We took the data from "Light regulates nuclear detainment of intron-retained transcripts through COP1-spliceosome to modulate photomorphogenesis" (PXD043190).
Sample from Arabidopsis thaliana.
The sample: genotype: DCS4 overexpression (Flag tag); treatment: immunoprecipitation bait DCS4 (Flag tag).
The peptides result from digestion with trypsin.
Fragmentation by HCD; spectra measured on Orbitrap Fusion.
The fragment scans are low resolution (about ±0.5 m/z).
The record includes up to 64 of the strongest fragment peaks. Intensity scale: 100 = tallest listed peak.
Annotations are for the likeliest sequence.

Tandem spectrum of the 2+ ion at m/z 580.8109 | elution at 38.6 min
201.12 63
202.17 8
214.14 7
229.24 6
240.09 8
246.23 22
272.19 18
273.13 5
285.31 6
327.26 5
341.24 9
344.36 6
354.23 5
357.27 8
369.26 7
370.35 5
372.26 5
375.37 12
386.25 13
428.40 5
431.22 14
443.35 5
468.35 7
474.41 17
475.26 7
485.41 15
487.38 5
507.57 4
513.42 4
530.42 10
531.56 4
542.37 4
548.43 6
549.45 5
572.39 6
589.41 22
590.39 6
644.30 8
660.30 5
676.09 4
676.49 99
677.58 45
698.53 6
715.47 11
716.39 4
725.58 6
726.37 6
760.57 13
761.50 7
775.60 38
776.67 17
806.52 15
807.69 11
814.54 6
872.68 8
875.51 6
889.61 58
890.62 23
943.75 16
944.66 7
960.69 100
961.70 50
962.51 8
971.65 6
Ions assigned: 246.23 [y2 +VK]; 375.37 [y3 +E]; 474.41 [y4 +V]; 589.41 [y5 +D]; 676.49 [y6 +S]; 775.60 [y7 +V]; 889.61 [y8 +N]; 960.69 [y9 +A]; 201.12 [b2 +SL]; 272.19 [b3 +A]; 386.25 [b4 +N]; 485.41 [b5 +V]; 229.24 [y2-17]; 357.27 [y3-18]; 369.26 [b4-17]; 468.35 [b5-17]; 475.26 [y4 isotope]; 590.39 [y5 isotope]; 677.58 [y6 isotope]; 776.67 [y7 isotope]; 890.62 [y8 isotope]; 961.70 [y9 isotope]
Candidate: SLANVSDVEVK (99%)
Elemental formula: C49H85N13O19
Calculated monoisotopic mass: 1159.6085 Da
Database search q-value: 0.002
Specificity: one end was not made by the enzyme